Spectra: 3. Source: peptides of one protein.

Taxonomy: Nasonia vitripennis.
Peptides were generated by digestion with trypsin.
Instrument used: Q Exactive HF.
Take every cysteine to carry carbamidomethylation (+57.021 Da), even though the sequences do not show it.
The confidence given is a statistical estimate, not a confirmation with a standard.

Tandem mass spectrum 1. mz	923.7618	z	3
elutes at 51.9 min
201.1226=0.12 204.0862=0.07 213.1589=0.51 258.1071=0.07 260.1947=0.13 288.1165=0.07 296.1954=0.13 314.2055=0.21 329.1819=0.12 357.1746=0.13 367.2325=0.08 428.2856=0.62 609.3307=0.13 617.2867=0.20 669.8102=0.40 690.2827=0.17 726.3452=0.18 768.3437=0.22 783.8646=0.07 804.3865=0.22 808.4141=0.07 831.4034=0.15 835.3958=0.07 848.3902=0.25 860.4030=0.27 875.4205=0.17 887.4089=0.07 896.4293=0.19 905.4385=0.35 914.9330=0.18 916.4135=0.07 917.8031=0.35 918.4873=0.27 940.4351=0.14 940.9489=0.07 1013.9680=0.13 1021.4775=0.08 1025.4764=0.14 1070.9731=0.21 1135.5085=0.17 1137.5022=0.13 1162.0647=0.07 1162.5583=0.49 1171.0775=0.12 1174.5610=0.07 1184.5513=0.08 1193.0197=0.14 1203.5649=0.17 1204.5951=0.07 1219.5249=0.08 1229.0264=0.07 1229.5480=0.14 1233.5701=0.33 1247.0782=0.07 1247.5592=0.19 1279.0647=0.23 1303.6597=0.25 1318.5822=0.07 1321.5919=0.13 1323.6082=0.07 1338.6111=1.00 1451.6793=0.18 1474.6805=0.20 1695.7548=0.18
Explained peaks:
* 1338.6111 = y12
* 213.1589 = b2
* 669.8102 = y12++
* 848.3902 = y15++
* 1279.0647 = y23++
* 768.3437 = y7
* 1070.9731 = y19++
* 314.2055 = b3
* 896.4293 = y16-NH3++
* 1451.6793 = y13
* 1695.7548 = y15
* 726.3452 = y13++
* 1203.5649 = b11
* 1135.5085 = y20++
* 940.4351 = y17++
* 1193.0197 = y21++
* 1025.4764 = y9
* 296.1954 = b3-H2O
* 1137.5022 = y10-NH3
* 1013.9680 = y18++
* 1321.5919 = y12-NH3
* 201.1226 = int(VT)
* 1219.5249 = y22-H2O++
* 367.2325 = b4-H2O
* 1021.4775 = b19-NH3++
* 1318.5822 = b12
* 1323.6082 = b24-H2O++
* 288.1165 = int(TAD)
* 783.8646 = y14++
Call: LVTADENM[Oxidation]AIEDIPSEEKGKENYAS 0.99

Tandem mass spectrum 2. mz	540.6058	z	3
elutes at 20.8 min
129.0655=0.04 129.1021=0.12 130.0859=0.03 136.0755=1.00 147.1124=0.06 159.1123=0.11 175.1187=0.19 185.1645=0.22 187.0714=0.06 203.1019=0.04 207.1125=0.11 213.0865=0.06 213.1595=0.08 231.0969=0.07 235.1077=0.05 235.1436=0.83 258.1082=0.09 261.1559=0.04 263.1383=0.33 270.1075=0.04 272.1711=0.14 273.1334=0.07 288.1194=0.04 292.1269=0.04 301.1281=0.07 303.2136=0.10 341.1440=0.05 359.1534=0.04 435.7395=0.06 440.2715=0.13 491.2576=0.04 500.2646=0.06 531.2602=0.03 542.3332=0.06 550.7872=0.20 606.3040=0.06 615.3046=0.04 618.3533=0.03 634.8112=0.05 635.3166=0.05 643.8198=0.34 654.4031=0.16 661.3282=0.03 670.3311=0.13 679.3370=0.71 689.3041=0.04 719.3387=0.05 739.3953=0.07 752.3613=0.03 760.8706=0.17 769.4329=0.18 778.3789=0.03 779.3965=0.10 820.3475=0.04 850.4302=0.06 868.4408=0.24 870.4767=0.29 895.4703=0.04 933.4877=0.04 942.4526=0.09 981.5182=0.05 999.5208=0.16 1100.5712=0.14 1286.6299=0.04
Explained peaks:
* 136.0755 = Y immonium
* 235.1436 = a2
* 679.3370 = y12++
* 643.8198 = y11++
* 263.1383 = b2
* 870.4767 = y7
* 550.7872 = y9++
* 175.1187 = y1
* 769.4329 = y6
* 760.8706 = y13++
* 999.5208 = y8
* 654.4031 = y5
* 1100.5712 = y9
* 440.2715 = y3
* 670.3311 = y12-H2O++
* 207.1125 = int(YA-CO)
* 303.2136 = y2
* 258.1082 = int(AGE)
* 231.0969 = int(ET)
* 187.0714 = int(GE)
* 213.0865 = int(ET-H2O)
* 435.7395 = y7++
* 606.3040 = y10-H2O++
* 500.2646 = y8++
* 635.3166 = y11-H2O++ 13C
* 981.5182 = y8-H2O
* 634.8112 = y11-H2O++
* 235.1077 = int(YA)
* 1286.6299 = y11
* 270.1075 = int(GET-H2O)
* 615.3046 = y10++
* 129.0655 = int(AG)
* 288.1194 = int(GET)
* 491.2576 = y8-H2O++
* 359.1534 = int(AGET)
* 292.1269 = int(YAG)
* 203.1019 = int(ET-CO)
* 752.3613 = y13-NH3++
Call: VYAGETETDITHKR 0.99

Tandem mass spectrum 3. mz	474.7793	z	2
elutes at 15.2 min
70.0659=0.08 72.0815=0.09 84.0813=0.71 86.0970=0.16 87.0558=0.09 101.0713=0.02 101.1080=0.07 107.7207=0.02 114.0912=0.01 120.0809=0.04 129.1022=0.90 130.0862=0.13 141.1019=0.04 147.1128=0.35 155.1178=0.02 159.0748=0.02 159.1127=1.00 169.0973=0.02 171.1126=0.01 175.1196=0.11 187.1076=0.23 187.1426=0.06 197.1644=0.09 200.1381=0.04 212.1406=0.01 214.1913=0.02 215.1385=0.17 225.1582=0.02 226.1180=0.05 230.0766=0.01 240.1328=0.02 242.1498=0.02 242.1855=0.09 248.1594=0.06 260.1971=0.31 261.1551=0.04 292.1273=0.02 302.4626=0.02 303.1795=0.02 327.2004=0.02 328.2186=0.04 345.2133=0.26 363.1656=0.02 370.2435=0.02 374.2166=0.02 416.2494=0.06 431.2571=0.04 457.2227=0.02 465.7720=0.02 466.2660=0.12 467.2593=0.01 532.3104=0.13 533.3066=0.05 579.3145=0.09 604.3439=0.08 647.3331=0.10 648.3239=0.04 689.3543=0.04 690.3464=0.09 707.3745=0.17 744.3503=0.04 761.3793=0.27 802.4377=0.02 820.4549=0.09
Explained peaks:
* 129.1022 = y1-H2O
* 84.0813 = K-NH3 immonium
* 147.1128 = y1
* 345.2133 = y3
* 707.3745 = y6
* 86.0970 = L/I immonium
* 130.0862 = y1-NH3
* 466.2660 = parent-NH3++
* 820.4549 = y7
* 579.3145 = y5
* 690.3464 = y6-NH3
* 242.1855 = b2
* 70.0659 = P immonium
* 604.3439 = b5
* 101.1080 = a1
* 416.2494 = y4
* 248.1594 = y2
* 533.3066 = b4
* 689.3543 = y6-H2O
* 465.7720 = parent-H2O++
* 225.1582 = b2-NH3
* 327.2004 = y3-H2O
* 363.1656 = int(QYA)
* 802.4377 = b7
* 370.2435 = b3
* 214.1913 = a2
* 101.0713 = Q immonium
Call: KIQYAPTK 0.99
Probably mixed in: SVNDTGNLK (2+), giving b2 187.1076, y2 260.1971, y4 431.2571, y5 532.3104, y6 647.3331, y7 761.3793

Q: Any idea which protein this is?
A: Arrestin C-terminal-like domain-containing protein (A0A7M7QWR0).

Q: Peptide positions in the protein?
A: VYAGETETDITHKR (148-161), KIQYAPTK (170-177), LVTADENMAIEDIPSEEKGKENYAS (357-381).

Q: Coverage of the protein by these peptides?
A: 12% of the protein: 47 of 381 residues.